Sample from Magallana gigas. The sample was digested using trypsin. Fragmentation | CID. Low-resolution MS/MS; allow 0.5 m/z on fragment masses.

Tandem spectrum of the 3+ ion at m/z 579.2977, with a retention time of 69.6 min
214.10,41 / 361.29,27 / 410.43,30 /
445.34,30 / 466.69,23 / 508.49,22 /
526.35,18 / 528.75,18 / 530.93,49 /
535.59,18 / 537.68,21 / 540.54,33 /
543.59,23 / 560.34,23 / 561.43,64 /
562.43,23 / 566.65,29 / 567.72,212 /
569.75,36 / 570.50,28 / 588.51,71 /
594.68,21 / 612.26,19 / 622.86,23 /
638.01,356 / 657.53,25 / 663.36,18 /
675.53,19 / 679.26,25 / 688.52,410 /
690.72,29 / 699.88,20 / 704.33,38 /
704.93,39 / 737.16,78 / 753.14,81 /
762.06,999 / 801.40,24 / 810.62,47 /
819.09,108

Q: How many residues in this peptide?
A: It contains 14 residues.

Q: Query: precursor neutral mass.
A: With 1.00728 as the proton mass, (m/z − 1.00728) × 3 = 1734.871 Da.

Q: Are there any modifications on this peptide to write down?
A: No, none.

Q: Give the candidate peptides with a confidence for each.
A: VNFTVDQIREIMDR
ID confidence: high

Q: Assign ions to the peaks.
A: b2 = 214.10; b3 = 361.29; b4-NH3 = 445.34; y7^2+ = 466.69; y8^2+ = 530.93; b5 = 561.43; b5 M+1 = 562.43; y9^2+ = 588.51; y10^2+ = 638.01; y5 = 663.36; y11^2+ = 688.52; y12-H2O^2+ = 753.14; y12^2+ = 762.06; y6-H2O = 801.40; y13^2+ = 819.09